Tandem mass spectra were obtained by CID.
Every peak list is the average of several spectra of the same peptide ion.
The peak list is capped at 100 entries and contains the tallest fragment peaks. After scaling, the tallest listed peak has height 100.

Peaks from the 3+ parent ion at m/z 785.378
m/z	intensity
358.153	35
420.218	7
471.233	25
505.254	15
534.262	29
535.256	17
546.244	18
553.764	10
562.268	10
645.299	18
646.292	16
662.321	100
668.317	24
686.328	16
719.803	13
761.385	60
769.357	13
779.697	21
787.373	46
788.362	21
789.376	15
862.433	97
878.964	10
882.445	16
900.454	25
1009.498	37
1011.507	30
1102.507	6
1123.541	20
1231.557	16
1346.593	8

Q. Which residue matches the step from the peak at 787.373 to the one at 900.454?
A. The spacing comes out at 113.081. That corresponds to leucine or isoleucine (L/I), residue mass 113.084.

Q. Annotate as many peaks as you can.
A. 420.218 -> y_3 | 534.262 -> y_4 | 662.321 -> y_5 | 761.385 -> y_6 | 862.433 -> y_7 | 1009.498 -> y_8 | 505.254 -> y_8++ | 1123.541 -> y_9 | 562.268 -> y_9++ | 358.153 -> b_3 | 471.233 -> b_4 | 686.328 -> b_6 | 787.373 -> b_7 | 900.454 -> b_8 | 1102.507 -> b_10 | 1231.557 -> b_11 | 645.299 -> y_5-NH3 | 553.764 -> y_9-NH3++ | 668.317 -> b_6-H2O | 769.357 -> b_7-H2O | 882.445 -> b_8-H2O | 779.697 -> p-NH3+++ | 535.256 -> y_4 isotope

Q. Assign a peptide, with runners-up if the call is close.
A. VEEISQTIDSENFTVQNC[Carbamidomethyl]IK, 99%

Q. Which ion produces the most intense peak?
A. m/z 662.321 is assigned as y_5, that is, the last 5 residues (QNCIK), charge 1+.